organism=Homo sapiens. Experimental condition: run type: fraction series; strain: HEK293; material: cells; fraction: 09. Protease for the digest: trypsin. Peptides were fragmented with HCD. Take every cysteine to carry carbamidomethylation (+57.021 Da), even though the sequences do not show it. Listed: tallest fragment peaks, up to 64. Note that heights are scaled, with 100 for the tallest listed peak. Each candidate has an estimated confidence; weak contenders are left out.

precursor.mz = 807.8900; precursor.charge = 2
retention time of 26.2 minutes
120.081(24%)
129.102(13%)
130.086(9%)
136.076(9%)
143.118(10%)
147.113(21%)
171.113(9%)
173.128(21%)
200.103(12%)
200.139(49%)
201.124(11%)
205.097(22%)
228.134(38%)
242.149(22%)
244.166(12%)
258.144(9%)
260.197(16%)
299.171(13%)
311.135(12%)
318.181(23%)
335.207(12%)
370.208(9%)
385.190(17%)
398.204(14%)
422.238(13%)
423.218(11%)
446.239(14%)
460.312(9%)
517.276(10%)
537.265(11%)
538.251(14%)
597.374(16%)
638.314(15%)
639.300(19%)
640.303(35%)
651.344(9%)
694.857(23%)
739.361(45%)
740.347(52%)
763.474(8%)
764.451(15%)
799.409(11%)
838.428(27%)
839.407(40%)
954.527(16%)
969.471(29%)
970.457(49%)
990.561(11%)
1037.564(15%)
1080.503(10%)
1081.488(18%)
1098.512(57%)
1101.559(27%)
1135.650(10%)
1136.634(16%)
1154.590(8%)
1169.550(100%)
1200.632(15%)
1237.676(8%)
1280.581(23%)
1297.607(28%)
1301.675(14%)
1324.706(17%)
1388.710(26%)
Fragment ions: 1169.550 [y10+], 1098.512 [y9+], 740.347 [y6+], 970.457 [y8+], 839.407 [y7+], 640.303 [y11-H2O++], 1297.607 [y11+], 120.081 [Imm-F], 1280.581 [y11-NH3+], 318.181 [b3+], 205.097 [b2+], 242.149 [int. IQ], 173.128 [int. VT-CO], 147.113 [y1+], 639.300 [y5+], 1081.488 [y9-NH3+], 446.239 [b4+], 538.251 [y4+], 299.171 [int. GIQ], 129.102 [y1-H2O+], 200.103 [int. QA], 201.124 [int. VT], 1080.503 [y9-H2O+], 517.276 [b5+], 143.118 [int. GI-CO], 130.086 [y1-NH3+], 370.208 [int. GIQA], 171.113 [int. GI], 258.144 [y2-H2O+]
Proposed peptides:
* FGIQAQMVTTDFQ[Deamidated]K (55%)
* FGIQAQ[Deamidated]MVTTDFQK (35%)
The fragments leave the site open.
Source protein: Proteasome subunit beta type-3 (PSMB3, P49720); Neutral mass: 1613.765 Da